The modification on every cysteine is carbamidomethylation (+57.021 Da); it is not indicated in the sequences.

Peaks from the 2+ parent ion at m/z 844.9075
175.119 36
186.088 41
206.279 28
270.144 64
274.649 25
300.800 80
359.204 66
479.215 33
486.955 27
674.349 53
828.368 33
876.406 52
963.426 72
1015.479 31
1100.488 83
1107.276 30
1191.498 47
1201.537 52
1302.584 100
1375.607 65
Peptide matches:
- VSTVTTHSSDSEVPSR: 0.99
Intensity explained: 60%; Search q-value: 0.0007; Measured neutral mass: 1687.800 Da
Marked peaks: y1 at 175.119 | b3-H2O at 270.144 | y3 at 359.204 | y6 at 674.349 | y8 at 876.406 | y9 at 963.426 | b10 at 1015.479 | y10 at 1100.488 | y11 at 1201.537 | y12 at 1302.584

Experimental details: Sample species: Rattus norvegicus. The sample: strain: Sprague-Dawley; material: liver; treatment: none (standard diet alone); dose: 0 mg/kg body weight; medium: standard diet; time: 12 weeks. Digested with trypsin. For these measurements the instrument was Q Exactive and fragmentation was done by HCD.